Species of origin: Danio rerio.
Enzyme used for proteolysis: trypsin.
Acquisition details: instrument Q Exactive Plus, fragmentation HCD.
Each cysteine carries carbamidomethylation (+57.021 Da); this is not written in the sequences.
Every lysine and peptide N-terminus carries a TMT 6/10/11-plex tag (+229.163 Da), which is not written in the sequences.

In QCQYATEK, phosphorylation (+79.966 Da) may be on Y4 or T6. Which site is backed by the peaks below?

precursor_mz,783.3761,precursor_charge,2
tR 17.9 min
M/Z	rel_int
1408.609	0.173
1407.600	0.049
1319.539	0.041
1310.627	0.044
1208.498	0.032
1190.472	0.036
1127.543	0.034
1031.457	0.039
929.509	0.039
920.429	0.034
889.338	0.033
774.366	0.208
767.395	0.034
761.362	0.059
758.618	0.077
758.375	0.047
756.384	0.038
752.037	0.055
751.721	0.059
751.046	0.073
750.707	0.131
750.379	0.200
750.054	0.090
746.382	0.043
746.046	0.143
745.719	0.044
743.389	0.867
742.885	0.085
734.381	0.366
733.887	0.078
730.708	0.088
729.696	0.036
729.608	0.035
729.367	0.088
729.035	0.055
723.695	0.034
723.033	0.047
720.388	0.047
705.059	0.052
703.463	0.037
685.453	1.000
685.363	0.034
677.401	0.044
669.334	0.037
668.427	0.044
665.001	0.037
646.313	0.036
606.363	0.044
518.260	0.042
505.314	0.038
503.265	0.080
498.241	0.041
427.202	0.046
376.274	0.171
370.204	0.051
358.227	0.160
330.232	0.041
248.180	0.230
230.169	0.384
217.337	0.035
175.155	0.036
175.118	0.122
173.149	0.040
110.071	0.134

The modification sits at Y4, so the peptide is QCQY[Phospho]ATEK. Putting the modification on Y4 matches y3 at 606.363, y4 at 677.401 and b4 at 889.338; putting it on T6 does not.

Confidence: firm
Fragment assignments:
y1 +K	376.274
y2 +E	505.314
y3 +T	606.363
y4 +A	677.401
y5 +Y[Phospho]	920.429
b1 +Q	358.227
b2 +C	518.260
b3 +Q	646.313
b4 +Y[Phospho]	889.338
b7 +ATE	1190.472
y6-NH3	1031.457
a1	330.232
precursor-H3PO4++	734.381
precursor-H2O++	774.366
cleaved tag	230.169